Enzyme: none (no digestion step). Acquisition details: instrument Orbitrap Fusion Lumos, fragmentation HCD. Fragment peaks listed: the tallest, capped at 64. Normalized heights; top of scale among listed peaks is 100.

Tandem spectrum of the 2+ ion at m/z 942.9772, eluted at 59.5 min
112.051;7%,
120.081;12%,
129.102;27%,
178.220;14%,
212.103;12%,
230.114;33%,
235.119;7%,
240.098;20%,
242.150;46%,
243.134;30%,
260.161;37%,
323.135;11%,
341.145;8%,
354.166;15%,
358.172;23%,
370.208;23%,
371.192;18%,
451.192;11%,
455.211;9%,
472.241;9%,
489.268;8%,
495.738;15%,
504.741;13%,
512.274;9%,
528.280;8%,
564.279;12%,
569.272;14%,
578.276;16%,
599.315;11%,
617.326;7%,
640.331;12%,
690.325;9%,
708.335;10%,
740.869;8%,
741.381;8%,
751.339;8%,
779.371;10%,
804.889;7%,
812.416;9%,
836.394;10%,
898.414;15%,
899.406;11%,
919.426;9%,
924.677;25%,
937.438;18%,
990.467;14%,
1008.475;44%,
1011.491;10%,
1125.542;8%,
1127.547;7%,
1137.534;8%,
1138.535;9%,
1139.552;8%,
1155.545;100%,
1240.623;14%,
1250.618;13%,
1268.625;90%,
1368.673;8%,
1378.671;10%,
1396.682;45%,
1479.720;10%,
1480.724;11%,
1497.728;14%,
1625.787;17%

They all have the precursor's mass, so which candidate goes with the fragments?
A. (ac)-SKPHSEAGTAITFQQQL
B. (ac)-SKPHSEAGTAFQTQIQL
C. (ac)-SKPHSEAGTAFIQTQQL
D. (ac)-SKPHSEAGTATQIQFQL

C, (ac)-SKPHSEAGTAFIQTQQL.

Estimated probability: 90%
Runners-up: SK(ac)PHSEAGTAFIQTQQL [10%]
Matched peaks (best match): 120.081 imm F, 212.103 internal QT-18, 230.114 internal QT, 235.119 internal PH, 242.150 y2-18, 243.134 y2-17, 260.161 y2, 358.172 internal QTQ, 370.208 y3-18, 371.192 y3-17, 451.192 internal PHSE, 472.241 y4-17, 489.268 y4, 495.738 b10-18^2+, 504.741 b10^2+, 569.272 b11-18^2+, 578.276 b11^2+, 599.315 y5-18, 617.326 y5, 690.325 b6-18, 708.335 b6, 779.371 b7, 804.889 b15-17^2+, 836.394 b8, 919.426 b9-18, 937.438 b9, 990.467 b10-18, 1008.475 b10, 1127.547 a11, 1137.534 b11-18, 1138.535 b11-18 isotope, 1155.545 b11, 1250.618 b12-18, 1268.625 b12, 1378.671 b13-18, 1396.682 b13, 1479.720 b14-18, 1480.724 b14-18 isotope, 1497.728 b14, 1625.787 b15